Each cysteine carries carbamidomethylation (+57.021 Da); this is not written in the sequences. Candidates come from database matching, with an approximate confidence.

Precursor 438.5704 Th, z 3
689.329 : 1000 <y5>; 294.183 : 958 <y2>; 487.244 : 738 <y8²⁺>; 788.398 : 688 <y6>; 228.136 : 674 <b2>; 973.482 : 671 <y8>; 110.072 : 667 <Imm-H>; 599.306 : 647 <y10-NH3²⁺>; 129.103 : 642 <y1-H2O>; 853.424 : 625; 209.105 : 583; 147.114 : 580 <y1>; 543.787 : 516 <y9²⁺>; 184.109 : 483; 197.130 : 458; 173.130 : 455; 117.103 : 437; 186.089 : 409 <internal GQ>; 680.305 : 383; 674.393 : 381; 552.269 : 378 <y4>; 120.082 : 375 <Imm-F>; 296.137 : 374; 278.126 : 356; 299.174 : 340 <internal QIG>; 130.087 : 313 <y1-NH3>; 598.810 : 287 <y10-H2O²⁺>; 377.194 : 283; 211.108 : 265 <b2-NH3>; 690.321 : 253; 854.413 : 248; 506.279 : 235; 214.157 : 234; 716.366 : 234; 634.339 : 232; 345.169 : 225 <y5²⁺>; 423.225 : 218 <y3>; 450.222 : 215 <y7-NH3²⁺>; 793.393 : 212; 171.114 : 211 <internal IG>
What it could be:
1) VQIGQVHEEFK (confident)
Calculated monoisotopic mass: 1312.6776 Da | Share of listed intensity explained: 63% | From protein: F-BAR domain only protein 1 (FCHO1, O14526) | Taxon: Homo sapiens | Neutral mass: 1312.689 Da | Residues whose order the peaks leave open: V1-Q2, G4-Q5

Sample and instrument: The sample was obtained from Homo sapiens. Tandem mass spectra were obtained by HCD.